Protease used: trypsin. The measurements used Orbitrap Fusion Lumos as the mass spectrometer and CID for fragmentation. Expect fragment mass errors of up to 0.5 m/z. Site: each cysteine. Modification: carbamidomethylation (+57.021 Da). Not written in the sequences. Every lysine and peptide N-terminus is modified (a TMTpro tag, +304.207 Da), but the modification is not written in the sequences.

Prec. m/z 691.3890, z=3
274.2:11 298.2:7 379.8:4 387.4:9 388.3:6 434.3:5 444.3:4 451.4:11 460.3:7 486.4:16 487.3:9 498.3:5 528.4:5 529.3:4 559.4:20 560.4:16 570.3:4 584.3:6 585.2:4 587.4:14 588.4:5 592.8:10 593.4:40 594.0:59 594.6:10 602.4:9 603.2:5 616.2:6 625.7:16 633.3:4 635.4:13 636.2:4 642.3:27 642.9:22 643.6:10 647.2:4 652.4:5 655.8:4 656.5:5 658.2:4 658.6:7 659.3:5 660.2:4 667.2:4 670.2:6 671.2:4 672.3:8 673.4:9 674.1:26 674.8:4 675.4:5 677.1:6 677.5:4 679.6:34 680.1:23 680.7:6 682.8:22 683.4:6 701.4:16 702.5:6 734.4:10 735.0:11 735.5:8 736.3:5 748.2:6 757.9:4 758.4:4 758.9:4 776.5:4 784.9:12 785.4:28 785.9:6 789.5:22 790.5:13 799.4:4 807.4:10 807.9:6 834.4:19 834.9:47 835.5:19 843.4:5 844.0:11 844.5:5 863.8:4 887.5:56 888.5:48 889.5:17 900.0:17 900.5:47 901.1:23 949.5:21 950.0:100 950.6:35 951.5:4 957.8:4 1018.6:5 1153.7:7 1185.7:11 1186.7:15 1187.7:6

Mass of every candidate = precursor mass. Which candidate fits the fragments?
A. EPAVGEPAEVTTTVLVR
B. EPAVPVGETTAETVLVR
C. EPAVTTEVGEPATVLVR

A.

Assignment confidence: 99%
Annotated peaks: {"274.2": "y(2)", "387.4": "y(3)", "486.4": "y(4)", "587.4": "y(5)", "789.5": "y(7)", "1185.7": "y(11)", "593.4": "y(11)(2+)", "434.3": "b(1)", "602.4": "b(3)", "701.4": "b(4)", "758.4": "b(5)", "887.5": "b(6)", "592.8": "b(9)(2+)", "642.3": "b(10)(2+)", "843.4": "b(14)(2+)", "900.0": "b(15)(2+)", "949.5": "b(16)(2+)", "683.4": "b(4)-H2O", "734.4": "b(12)-H2O(2+)", "784.9": "b(13)-H2O(2+)", "834.4": "b(14)-H2O(2+)", "673.4": "a(4)", "588.4": "y(5) M+1", "702.5": "b(4) M+1", "790.5": "y(7) M+1"}